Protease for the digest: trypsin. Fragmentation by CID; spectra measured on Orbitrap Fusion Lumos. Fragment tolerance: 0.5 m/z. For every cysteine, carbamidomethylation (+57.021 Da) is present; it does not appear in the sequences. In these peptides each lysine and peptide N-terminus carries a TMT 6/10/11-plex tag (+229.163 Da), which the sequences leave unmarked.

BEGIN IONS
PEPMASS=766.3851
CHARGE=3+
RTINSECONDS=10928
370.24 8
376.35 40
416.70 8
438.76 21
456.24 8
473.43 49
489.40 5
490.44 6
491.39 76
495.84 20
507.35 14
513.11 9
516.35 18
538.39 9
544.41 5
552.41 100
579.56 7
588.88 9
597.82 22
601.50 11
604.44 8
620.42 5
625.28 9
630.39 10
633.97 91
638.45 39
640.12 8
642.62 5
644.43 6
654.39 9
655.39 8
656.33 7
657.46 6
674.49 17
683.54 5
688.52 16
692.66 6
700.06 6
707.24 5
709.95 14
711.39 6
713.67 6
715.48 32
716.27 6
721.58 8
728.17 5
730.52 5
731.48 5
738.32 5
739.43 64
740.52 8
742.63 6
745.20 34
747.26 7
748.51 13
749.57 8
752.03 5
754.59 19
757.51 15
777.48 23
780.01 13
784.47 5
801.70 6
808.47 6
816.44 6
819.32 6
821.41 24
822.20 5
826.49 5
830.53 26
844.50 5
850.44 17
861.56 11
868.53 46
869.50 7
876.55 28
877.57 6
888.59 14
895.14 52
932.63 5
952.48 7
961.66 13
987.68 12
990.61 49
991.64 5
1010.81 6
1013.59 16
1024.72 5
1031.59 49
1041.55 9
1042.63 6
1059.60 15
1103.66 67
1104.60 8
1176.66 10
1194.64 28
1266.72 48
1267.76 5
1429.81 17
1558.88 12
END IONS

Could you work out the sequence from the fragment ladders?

Converting the precursor at m/z 766.3851 (3+) to neutral mass gives 2296.133 Da.

y-ion series, C-terminus onward, starting at 19.018 (water plus a proton):
y1 376.35: +357.33 = K(+229.16)
y2 491.39: +115.04 = D
y3 638.45: +147.06 = a mass that would fit F, or M(+15.99)
y4 739.43: +100.98 = T
y5 868.53: +129.10 = E
y6 1031.59: +163.06 = Y
y7 1194.64: +163.05 = Y
Remaining mass between the last y ion and MH+: 1102.50 = an open gap

b-ion series, N-terminus onward, starting at 1.007 (a proton):
b ion 630.39: +629.38 = an open gap
b ion 777.48: +147.09 = F
b ion 876.55: +99.07 = V
b ion 990.61: +114.06 = N
b ion 1103.66: +113.05 = L/I
b ion 1266.72: +163.06 = Y
b ion 1429.81: +163.09 = Y
b ion 1558.88: +129.07 = E

What the steps support is {629.38}FVNLYYET{147.06}DK; they leave the rest open. Leu and Ile weigh the same, so both are written L.

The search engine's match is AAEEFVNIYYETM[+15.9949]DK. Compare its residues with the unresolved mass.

629.38: [+229.1629]-AAEE, 629.322 by calculation
147.06: M[+15.9949], 147.035 by calculation
Peptide mass: 2296.134 Da (calculated).

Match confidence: 99%
Fragment assignments:
370.24,y(4)++
376.35,y(1)
473.43,a(3)
491.39,y(2)
495.84,b(7)++
516.35,y(6)++
552.41,b(8)++
588.88,y(7)-H2O++
597.82,y(7)++
620.42,y(3)-H2O
630.39,b(4)
633.97,b(9)++
638.45,y(3)
654.39,y(8)++
711.39,y(9)++
715.48,b(10)++
739.43,y(4)
740.52,y(4) iso1
752.03,y(10)-H2O++
777.48,b(5)
780.01,b(11)++
830.53,b(12)++
850.44,y(5)-H2O
868.53,y(5)
869.50,y(5) iso1
876.55,b(6)
877.57,b(6) iso1
895.14,b(13)-H2O++
952.48,b(14)-H2O++
961.66,b(14)++
990.61,b(7)
991.64,b(7) iso1
1013.59,y(6)-H2O
1031.59,y(6)
1103.66,b(8)
1104.60,b(8) iso1
1176.66,y(7)-H2O
1194.64,y(7)
1266.72,b(9)
1267.76,b(9) iso1
1429.81,b(10)
1558.88,b(11)